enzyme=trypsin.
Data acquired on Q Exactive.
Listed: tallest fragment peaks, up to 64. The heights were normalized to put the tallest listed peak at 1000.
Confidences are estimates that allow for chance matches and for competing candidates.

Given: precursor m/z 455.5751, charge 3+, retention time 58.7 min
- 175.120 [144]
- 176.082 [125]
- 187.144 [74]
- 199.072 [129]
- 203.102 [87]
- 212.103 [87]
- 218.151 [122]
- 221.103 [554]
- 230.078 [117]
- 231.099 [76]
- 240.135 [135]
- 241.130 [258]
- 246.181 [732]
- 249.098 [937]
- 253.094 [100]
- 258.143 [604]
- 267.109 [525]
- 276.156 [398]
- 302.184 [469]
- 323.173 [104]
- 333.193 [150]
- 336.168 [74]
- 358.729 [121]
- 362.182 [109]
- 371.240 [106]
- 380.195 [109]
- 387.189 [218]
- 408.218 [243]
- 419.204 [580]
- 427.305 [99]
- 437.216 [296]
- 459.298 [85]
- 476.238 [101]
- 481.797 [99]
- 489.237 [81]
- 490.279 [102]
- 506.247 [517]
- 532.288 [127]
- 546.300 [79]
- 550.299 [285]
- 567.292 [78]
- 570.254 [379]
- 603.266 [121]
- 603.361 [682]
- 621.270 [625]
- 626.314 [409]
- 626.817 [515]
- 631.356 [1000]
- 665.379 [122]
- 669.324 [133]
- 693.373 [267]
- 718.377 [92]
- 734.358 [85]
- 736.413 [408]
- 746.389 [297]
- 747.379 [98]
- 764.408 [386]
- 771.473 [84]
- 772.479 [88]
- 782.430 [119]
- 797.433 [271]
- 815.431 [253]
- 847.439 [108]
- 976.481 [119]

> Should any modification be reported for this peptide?
Negative.

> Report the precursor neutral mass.
Computed: 1363.703 Da. Method: (m/z − 1.00728) × 3.

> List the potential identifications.
LTRPYIDTEEK (98%)

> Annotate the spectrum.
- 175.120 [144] n/a
- 176.082 [125] n/a
- 187.144 [74] a2
- 199.072 [129] n/a
- 203.102 [87] y3(2+)
- 212.103 [87] n/a
- 218.151 [122] n/a
- 221.103 [554] n/a
- 230.078 [117] n/a
- 231.099 [76] n/a
- 240.135 [135] n/a
- 241.130 [258] n/a
- 246.181 [732] n/a
- 249.098 [937] n/a
- 253.094 [100] n/a
- 258.143 [604] y2-18
- 267.109 [525] n/a
- 276.156 [398] y2
- 302.184 [469] n/a
- 323.173 [104] n/a
- 333.193 [150] n/a
- 336.168 [74] n/a
- 358.729 [121] n/a
- 362.182 [109] n/a
- 371.240 [106] b3
- 380.195 [109] n/a
- 387.189 [218] y3-18
- 408.218 [243] n/a
- 419.204 [580] n/a
- 427.305 [99] n/a
- 437.216 [296] n/a
- 459.298 [85] n/a
- 476.238 [101] n/a
- 481.797 [99] n/a
- 489.237 [81] internal-PYID
- 490.279 [102] n/a
- 506.247 [517] y4
- 532.288 [127] n/a
- 546.300 [79] n/a
- 550.299 [285] n/a
- 567.292 [78] n/a
- 570.254 [379] n/a
- 603.266 [121] y5-18
- 603.361 [682] a5
- 621.270 [625] y5
- 626.314 [409] y10(2+)
- 626.817 [515] y10(2+)+i
- 631.356 [1000] b5
- 665.379 [122] n/a
- 669.324 [133] n/a
- 693.373 [267] n/a
- 718.377 [92] n/a
- 734.358 [85] y6
- 736.413 [408] n/a
- 746.389 [297] n/a
- 747.379 [98] n/a
- 764.408 [386] n/a
- 771.473 [84] n/a
- 772.479 [88] n/a
- 782.430 [119] n/a
- 797.433 [271] n/a
- 815.431 [253] n/a
- 847.439 [108] n/a
- 976.481 [119] n/a
Likely co-fragmented peptide: EHLGLPNKDDVK (3+, m/z 455.58): y2 246.181, b2 267.109, b3 380.195, b4 437.216, y4 476.238, b5 550.299, y6 718.377, y7 815.431